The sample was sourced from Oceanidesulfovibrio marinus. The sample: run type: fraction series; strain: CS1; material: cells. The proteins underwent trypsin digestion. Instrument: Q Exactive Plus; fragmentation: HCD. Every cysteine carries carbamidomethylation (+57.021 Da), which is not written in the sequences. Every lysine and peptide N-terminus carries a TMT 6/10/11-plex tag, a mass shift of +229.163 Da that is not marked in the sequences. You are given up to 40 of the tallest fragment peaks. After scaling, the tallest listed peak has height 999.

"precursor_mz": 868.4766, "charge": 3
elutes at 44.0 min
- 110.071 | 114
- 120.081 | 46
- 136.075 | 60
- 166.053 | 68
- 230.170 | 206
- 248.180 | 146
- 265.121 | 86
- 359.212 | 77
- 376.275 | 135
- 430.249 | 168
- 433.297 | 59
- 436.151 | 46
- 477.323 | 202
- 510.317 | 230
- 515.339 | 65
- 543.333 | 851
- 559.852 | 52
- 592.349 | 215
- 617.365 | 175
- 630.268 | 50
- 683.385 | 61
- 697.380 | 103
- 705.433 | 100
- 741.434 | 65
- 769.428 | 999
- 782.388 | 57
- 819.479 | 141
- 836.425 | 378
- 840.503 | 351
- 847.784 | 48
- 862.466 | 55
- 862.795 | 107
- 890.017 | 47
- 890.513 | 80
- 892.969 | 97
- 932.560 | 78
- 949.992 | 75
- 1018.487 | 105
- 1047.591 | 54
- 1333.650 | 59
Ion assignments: [(376.275, "y1 +K"), (477.323, "y2 +T"), (592.349, "y3 +D"), (705.433, "y4 +I"), (819.479, "y5 +N"), (932.560, "y6 +L"), (1047.591, "y7 +D"), (510.317, "b5^2+"), (559.852, "b6^2+ +V"), (617.365, "b7^2+ +D"), (697.380, "b8^2+ +C"), (836.425, "b10^2+ +YD"), (892.969, "b11^2+ +L"), (949.992, "b12^2+ +N"), (862.466, "p-H2O^3+"), (862.795, "p-NH3^3+"), (120.081, "imm F"), (136.075, "imm Y"), (230.170, "cleaved tag")]
Peptide call: KVFADVDCYDLNIDTK [99%]
Chemical formula: C108[13C]12H190N23[15N]3O35S
Monoisotopic mass: 2602.3921 Da
Error: +6.1 ppm
Share of listed intensity explained: 41%
Backbone bonds with an ion: 11 of 15
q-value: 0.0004
Precursor neutral mass: 2602.408 Da
Order not fixed by the main ion series: K1-D5